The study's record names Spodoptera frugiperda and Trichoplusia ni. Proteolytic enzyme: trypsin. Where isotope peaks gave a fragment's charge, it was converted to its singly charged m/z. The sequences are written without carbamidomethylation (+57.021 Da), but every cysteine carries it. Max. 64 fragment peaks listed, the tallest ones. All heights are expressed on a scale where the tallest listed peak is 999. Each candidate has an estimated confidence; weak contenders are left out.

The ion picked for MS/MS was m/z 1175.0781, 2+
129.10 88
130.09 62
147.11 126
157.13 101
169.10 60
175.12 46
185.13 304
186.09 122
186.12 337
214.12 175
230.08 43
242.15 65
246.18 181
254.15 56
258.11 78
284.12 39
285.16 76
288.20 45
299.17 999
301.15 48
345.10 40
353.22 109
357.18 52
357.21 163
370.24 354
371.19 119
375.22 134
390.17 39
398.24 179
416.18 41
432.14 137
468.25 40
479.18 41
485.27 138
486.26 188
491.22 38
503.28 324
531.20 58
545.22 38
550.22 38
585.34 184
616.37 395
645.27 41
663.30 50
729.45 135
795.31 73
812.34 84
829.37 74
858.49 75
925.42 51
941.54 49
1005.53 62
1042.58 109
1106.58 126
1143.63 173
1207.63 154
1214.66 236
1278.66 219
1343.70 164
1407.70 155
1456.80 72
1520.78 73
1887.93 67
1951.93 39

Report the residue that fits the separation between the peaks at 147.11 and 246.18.
Here the gap is 99.07, a match for valine (V) with its residue mass of 99.07.

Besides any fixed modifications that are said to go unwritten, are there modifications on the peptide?
Modified: yes (oxidation on M14).

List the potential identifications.
LANVSDNDLEATTM(+15.99)EIIQEVK
Estimated confidence: 0.99

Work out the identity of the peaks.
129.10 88 y1-H2O
130.09 62 y1-NH3
147.11 126 y1
157.13 101 a2
169.10 60 unassigned
175.12 46 unassigned
185.13 304 b2
186.09 122 internal-AN
186.12 337 internal-NV-CO
214.12 175 internal-NV
230.08 43 internal-DN
242.15 65 internal-IQ
246.18 181 y2
254.15 56 unassigned
258.11 78 internal-QE
284.12 39 unassigned
285.16 76 internal-ANV
288.20 45 unassigned
299.17 999 b3
301.15 48 internal-NVS
345.10 40 internal-DND
353.22 109 unassigned
357.18 52 internal-QEV
357.21 163 y3-H2O
370.24 354 a4
371.19 119 internal-IQE
375.22 134 y3
390.17 39 internal-M(+15.99)EI
398.24 179 b4
416.18 41 internal-NVSD
432.14 137 internal-SDND
468.25 40 unassigned
479.18 41 internal-TTM(+15.99)E
485.27 138 b5
486.26 188 y4-NH3
491.22 38 internal-TM(+15.99)EI
503.28 324 y4
531.20 58 unassigned
545.22 38 unassigned
550.22 38 unassigned
585.34 184 unassigned
616.37 395 y5
645.27 41 unassigned
663.30 50 unassigned
729.45 135 y6
795.31 73 unassigned
812.34 84 b8-NH3
829.37 74 b8
858.49 75 y7
925.42 51 b9-NH3
941.54 49 unassigned
1005.53 62 y8
1042.58 109 y9-CH4SO
1106.58 126 y9
1143.63 173 y10-CH4SO
1207.63 154 y10
1214.66 236 y11-CH4SO
1278.66 219 y11
1343.70 164 y12-CH4SO
1407.70 155 y12
1456.80 72 y13-CH4SO
1520.78 73 y13
1887.93 67 y17-CH4SO
1951.93 39 y17

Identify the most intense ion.
At m/z 299.17 the ion is b3, which denotes the first 3 residues (LAN), charge 1+.

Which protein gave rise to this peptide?
Phosphoacetylglucosamine mutase (LOC118270446, A0A9R0EXN3, Spodoptera frugiperda), residues 99 to 119.

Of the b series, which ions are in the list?
b2, b3, b4, b5 and b8.